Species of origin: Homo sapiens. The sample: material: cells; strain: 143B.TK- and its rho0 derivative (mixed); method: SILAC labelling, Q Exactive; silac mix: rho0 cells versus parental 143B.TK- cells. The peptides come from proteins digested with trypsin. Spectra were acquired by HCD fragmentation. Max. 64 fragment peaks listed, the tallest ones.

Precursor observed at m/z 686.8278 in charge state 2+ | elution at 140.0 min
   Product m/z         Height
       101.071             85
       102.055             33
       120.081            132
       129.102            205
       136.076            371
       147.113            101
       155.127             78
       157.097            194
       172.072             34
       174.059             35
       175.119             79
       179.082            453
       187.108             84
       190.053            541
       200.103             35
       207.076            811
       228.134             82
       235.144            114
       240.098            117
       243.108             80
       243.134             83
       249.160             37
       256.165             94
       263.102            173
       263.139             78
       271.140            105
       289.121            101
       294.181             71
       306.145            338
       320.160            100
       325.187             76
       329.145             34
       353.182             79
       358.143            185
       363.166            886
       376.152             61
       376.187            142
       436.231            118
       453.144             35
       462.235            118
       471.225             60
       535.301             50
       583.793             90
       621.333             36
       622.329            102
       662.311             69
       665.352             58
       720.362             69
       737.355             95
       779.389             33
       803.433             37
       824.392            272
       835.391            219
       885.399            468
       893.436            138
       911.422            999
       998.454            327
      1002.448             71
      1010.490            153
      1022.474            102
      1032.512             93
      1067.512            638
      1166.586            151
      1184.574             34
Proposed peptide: [Carbamyl]-YVGVSSDSVGGFR
Match confidence: 0.99
PTMs: carbamylation on the N-terminus | Monoisotopic mass: 1371.6419 Da | Precursor error: -0.6 ppm | Bond coverage: 10 of 12 | Protein: Clathrin interactor 1 (CLINT1, Q14677) | Protein's organism: Homo sapiens | Order not shown by the fragments: G10-F12
Ion assignments:
175.119: y1
436.231: y4
535.301: y5
622.329: y6
737.355: y7
824.392: y8
911.422: y9
1010.490: y10
1067.512: y11
1166.586: y12
583.793: y12++
207.076: b1
306.145: b2
363.166: b3
462.235: b4
179.082: a1
129.102: internal VG-CO
157.097: internal VG
187.108: internal VS
256.165: internal VGV
120.081: imm(F)
136.076: imm(Y)